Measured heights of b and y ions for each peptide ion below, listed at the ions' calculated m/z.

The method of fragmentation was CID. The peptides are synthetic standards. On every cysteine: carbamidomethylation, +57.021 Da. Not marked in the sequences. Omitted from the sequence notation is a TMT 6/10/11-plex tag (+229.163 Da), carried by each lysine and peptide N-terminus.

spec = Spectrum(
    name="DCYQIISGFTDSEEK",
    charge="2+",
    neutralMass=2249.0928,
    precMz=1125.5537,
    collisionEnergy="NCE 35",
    m_z=np.array([345.197, 376.276, 505.228, 571.282, 634.361, 668.291, 671.340, 721.393, 796.350, 836.420, 909.434, 937.468, 953.459, 1022.518, 1084.536, 1109.550, 1141.557, 1166.571, 1228.589, 1313.640, 1341.674, 1414.687, 1454.758, 1529.714, 1582.816, 1616.746, 1745.789, 1874.832, 1905.910]),
    abundance=np.array([7, 16, 34, 1, 6, 13, 5, 89, 68, 18, 75, 17, 5, 75, 35, 20, 32, 9, 100, 15, 44, 8, 18, 48, 4, 3, 10, 3, 7]),
    label=["b1", "y1", "b2", "y8²⁺", "y3", "b3", "y10²⁺", "y4", "b4", "y5", "b5", "y6", "y14²⁺", "b6", "y7", "b7", "y8", "b8", "y9", "b9", "y10", "b10", "y11", "b11", "y12", "b12", "b13", "b14", "y14"]
)

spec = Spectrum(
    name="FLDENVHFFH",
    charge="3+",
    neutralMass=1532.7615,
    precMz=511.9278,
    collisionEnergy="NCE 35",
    m_z=np.array([156.077, 225.610, 294.140, 303.145, 343.674, 377.239, 400.696, 450.214, 465.217, 490.323, 542.785, 579.272, 587.273, 605.350, 616.319, 686.341, 689.853, 734.392, 800.384, 848.435, 929.426, 947.504]),
    abundance=np.array([15, 3, 41, 16, 20, 7, 21, 37, 37, 34, 47, 2, 64, 100, 56, 11, 60, 28, 4, 49, 2, 24]),
    label=["y1", "y3²⁺", "y4²⁺", "y2", "y5²⁺", "b1", "y6²⁺", "y3", "y7²⁺", "b2", "b7²⁺", "y9²⁺", "y4", "b3", "b8²⁺", "y5", "b9²⁺", "b4", "y6", "b5", "y7", "b6"]
)

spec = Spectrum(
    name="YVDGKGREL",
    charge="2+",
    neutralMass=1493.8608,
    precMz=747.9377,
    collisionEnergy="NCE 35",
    m_z=np.array([393.234, 444.777, 474.267, 492.302, 502.290, 551.825, 607.329, 617.869, 664.350, 682.390, 888.546, 1003.573, 1102.642]),
    abundance=np.array([9, 36, 2, 6, 2, 2, 100, 16, 2, 48, 94, 5, 6]),
    label=["b1", "y6²⁺", "y4", "b2", "y7²⁺", "y8²⁺", "b3", "b7²⁺", "b4", "b8²⁺", "y6", "y7", "y8"]
)

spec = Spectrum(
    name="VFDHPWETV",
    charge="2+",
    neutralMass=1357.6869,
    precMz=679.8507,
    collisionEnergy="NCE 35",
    m_z=np.array([329.239, 364.700, 413.226, 476.307, 506.266, 534.256, 570.787, 591.334, 621.311, 631.309, 728.393, 768.367, 825.446, 1011.525, 1030.463, 1140.568]),
    abundance=np.array([2, 5, 17, 1, 25, 1, 100, 26, 30, 35, 76, 2, 1, 3, 1, 1]),
    label=["b1", "b4²⁺", "b5²⁺", "b2", "b6²⁺", "y4", "b7²⁺", "b3", "b8²⁺", "y5", "b4", "y6", "b5", "b6", "y8", "b7"]
)

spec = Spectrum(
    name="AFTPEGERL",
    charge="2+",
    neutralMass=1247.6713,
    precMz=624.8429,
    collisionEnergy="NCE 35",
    m_z=np.array([288.203, 301.207, 448.276, 474.267, 549.323, 559.296, 603.310, 700.362, 775.419, 801.410, 832.440, 948.479, 961.483]),
    abundance=np.array([21, 26, 26, 89, 58, 74, 74, 32, 100, 21, 11, 32, 37]),
    label=["y2", "b1", "b2", "y4", "b3", "b8²⁺", "y5", "y6", "b5", "y7", "b6", "y8", "b7"]
)

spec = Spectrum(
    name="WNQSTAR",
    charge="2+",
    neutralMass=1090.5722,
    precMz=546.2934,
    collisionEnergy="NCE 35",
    m_z=np.array([175.119, 246.156, 338.672, 347.204, 416.250, 434.236, 530.292, 562.294, 658.351, 676.337, 745.383, 846.431, 917.468]),
    abundance=np.array([40, 12, 2, 10, 46, 20, 100, 12, 44, 82, 42, 58, 74]),
    label=["y1", "y2", "y6²⁺", "y3", "b1", "y4", "b2", "y5", "b3", "y6", "b4", "b5", "b6"]
)

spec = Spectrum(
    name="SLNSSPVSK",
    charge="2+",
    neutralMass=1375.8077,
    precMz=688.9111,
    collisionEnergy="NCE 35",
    m_z=np.array([317.202, 330.218, 376.276, 417.250, 430.286, 463.308, 474.272, 530.814, 544.329, 562.376, 631.361, 659.429, 718.393, 746.461, 815.446, 833.493, 914.514, 947.536, 1001.547, 1060.620]),
    abundance=np.array([23, 3, 45, 4, 16, 48, 2, 3, 34, 16, 39, 100, 57, 52, 4, 21, 26, 35, 20, 16]),
    label=["b1", "y4²⁺", "y1", "y6²⁺", "b2", "y2", "y7²⁺", "y8²⁺", "b3", "y3", "b4", "y4", "b5", "y5", "b6", "y6", "b7", "y7", "b8", "y8"]
)

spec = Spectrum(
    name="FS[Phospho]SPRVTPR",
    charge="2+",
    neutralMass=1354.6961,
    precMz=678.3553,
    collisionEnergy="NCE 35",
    m_z=np.array([272.172, 363.224, 373.219, 377.239, 406.741, 442.715, 472.288, 490.240, 492.249, 542.773, 544.237, 591.299, 628.389, 725.442, 728.322, 812.474, 884.423, 979.472, 983.491, 1084.539, 1181.592]),
    abundance=np.array([94, 2, 30, 45, 4, 6, 33, 33, 18, 32, 19, 15, 15, 100, 5, 62, 34, 29, 32, 21, 12]),
    label=["y2", "y6²⁺", "y3", "b1", "y7²⁺", "b5²⁺", "y4", "y8²⁺", "b6²⁺", "b7²⁺", "b2", "b8²⁺", "y5", "y6", "b4", "y7", "b5", "y8", "b6", "b7", "b8"]
)

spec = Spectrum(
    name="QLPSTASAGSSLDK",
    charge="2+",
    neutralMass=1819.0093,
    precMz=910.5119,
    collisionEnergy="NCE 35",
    m_z=np.array([358.229, 376.276, 471.313, 491.303, 568.366, 604.387, 655.398, 675.359, 691.419, 731.901, 756.445, 778.451, 827.482, 835.472, 914.514, 985.552, 993.541, 1042.573, 1064.578, 1129.605, 1165.626, 1216.637, 1252.658, 1329.721, 1349.711, 1444.748, 1462.795]),
    abundance=np.array([47, 45, 51, 7, 1, 4, 5, 2, 8, 6, 9, 7, 13, 23, 4, 9, 23, 4, 15, 5, 7, 4, 6, 4, 100, 42, 20]),
    label=["b1", "y1", "b2", "y2", "b3", "y3", "b4", "y12²⁺", "y4", "y13²⁺", "b5", "y5", "b6", "y6", "b7", "b8", "y8", "b9", "y9", "b10", "y10", "b11", "y11", "b12", "y12", "b13", "y13"]
)

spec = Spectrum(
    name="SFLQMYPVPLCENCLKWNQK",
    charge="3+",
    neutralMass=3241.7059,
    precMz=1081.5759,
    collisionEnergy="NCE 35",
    m_z=np.array([317.202, 376.276, 464.271, 504.334, 577.355, 581.361, 618.377, 705.413, 717.918, 774.940, 804.457, 836.454, 839.461, 919.476, 976.018, 999.517, 1024.545, 1096.570, 1122.605, 1161.714, 1195.638, 1204.137, 1220.136, 1269.657, 1274.798, 1292.691, 1313.175, 1333.687, 1370.197, 1390.229, 1405.775, 1434.226, 1434.829, 1463.763, 1548.872, 1565.806, 1677.915, 1694.848, 1808.891, 1837.945]),
    abundance=np.array([2, 10, 7, 4, 14, 3, 8, 31, 9, 18, 22, 51, 6, 12, 5, 54, 100, 4, 78, 8, 34, 29, 19, 14, 7, 3, 6, 12, 4, 5, 2, 3, 10, 2, 7, 1, 3, 1, 1, 2]),
    label=["b1", "y1", "b2", "y2", "b3", "y5²⁺", "y3", "b4", "y7²⁺", "y8²⁺", "y4", "b5", "y9²⁺", "y10²⁺", "y11²⁺", "b6", "y12²⁺", "b7", "y14²⁺", "y5", "b8", "y15²⁺", "b16²⁺", "y16²⁺", "y6", "b9", "b17²⁺", "y17²⁺", "b18²⁺", "y18²⁺", "b10", "b19²⁺", "y7", "y19²⁺", "y8", "b11", "y9", "b12", "b13", "y10"]
)

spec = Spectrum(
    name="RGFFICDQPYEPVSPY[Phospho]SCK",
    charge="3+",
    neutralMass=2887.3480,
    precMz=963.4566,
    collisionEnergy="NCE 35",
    m_z=np.array([369.218, 376.276, 386.271, 425.760, 482.214, 505.776, 525.730, 536.306, 563.289, 575.264, 590.361, 623.338, 627.319, 675.845, 688.312, 737.430, 757.377, 769.844, 818.370, 821.898, 850.514, 866.368, 870.424, 882.399, 919.958, 939.913, 1010.544, 1012.001, 1019.928, 1050.453, 1076.470, 1125.571, 1133.516, 1149.521, 1150.004, 1177.032, 1223.539, 1246.574, 1252.049, 1253.630, 1257.047, 1350.683, 1513.746, 1538.680, 1635.733, 1642.789, 1838.910, 1925.942]),
    abundance=np.array([2, 11, 2, 2, 14, 3, 9, 4, 65, 2, 2, 17, 15, 6, 3, 3, 15, 5, 10, 100, 11, 10, 20, 14, 62, 7, 3, 2, 3, 48, 2, 44, 4, 4, 4, 2, 1, 40, 2, 15, 2, 1, 3, 1, 4, 11, 2, 1]),
    label=["b4²⁺", "y1", "b1", "b5²⁺", "y5²⁺", "b6²⁺", "y6²⁺", "y2", "b7²⁺", "y7²⁺", "b3", "y3", "b8²⁺", "b9²⁺", "y9²⁺", "b4", "b10²⁺", "y10²⁺", "y11²⁺", "b11²⁺", "b5", "y4", "b12²⁺", "y12²⁺", "b13²⁺", "y13²⁺", "b6", "b15²⁺", "y14²⁺", "y6", "y15²⁺", "b7", "b16²⁺", "y7", "y16²⁺", "b17²⁺", "y17²⁺", "y8", "y18²⁺", "b8", "b18²⁺", "b9", "b10", "y10", "y11", "b11", "b13", "b14"]
)

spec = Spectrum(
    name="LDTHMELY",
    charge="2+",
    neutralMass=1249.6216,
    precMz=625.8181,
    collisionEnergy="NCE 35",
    m_z=np.array([295.165, 348.698, 414.218, 424.208, 458.281, 478.739, 535.281, 555.248, 559.329, 696.388, 793.355, 827.428, 956.471]),
    abundance=np.array([2, 7, 5, 2, 12, 100, 96, 2, 4, 10, 4, 7, 7]),
    label=["y2", "b4²⁺", "b5²⁺", "y3", "b2", "b6²⁺", "b7²⁺", "y4", "b3", "b4", "y6", "b5", "b6"]
)